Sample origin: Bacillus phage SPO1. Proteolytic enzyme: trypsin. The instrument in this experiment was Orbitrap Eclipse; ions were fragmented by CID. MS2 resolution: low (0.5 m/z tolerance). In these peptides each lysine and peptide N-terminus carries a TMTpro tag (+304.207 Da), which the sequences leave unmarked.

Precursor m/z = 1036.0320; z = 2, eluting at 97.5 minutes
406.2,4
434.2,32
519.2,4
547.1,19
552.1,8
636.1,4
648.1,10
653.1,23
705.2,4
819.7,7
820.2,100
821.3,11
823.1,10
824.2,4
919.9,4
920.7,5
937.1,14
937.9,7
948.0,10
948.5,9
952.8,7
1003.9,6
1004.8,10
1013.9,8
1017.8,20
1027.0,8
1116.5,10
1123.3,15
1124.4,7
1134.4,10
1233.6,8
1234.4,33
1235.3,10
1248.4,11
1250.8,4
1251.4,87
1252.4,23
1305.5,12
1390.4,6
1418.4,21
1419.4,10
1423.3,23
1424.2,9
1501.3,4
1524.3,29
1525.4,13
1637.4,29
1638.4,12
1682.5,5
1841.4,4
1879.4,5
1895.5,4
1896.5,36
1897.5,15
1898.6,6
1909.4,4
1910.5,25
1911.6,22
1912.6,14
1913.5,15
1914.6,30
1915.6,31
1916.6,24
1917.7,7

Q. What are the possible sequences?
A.
  EITGDQSVNGITYVDR [very high, 99%]

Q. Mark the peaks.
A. 434.2: b(1); 519.2: a(2); 547.1: b(2); 552.1: y(4); 636.1: y(5)-17; 648.1: b(3); 653.1: y(5); 705.2: b(4); 820.2: b(5); 821.3: b(5) M+1; 823.1: y(7); 824.2: y(7) M+1; 937.1: y(8); 1027.0: parent-18(2+); 1123.3: y(10); 1124.4: y(10) M+1; 1134.4: b(8); 1234.4: y(11)-17; 1235.3: y(11)-17 M+1; 1248.4: b(9); 1251.4: y(11); 1252.4: y(11) M+1; 1390.4: a(11); 1418.4: b(11); 1419.4: b(11) M+1; 1423.3: y(13); 1424.2: y(13) M+1; 1524.3: y(14); 1525.4: y(14) M+1; 1637.4: y(15); 1638.4: y(15) M+1; 1682.5: b(13); 1896.5: b(15); 1897.5: b(15) M+1

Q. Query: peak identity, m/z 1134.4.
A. m/z 1134.4 is labelled b(8), which refers to the first 8 residues (EITGDQSV), charge 1+.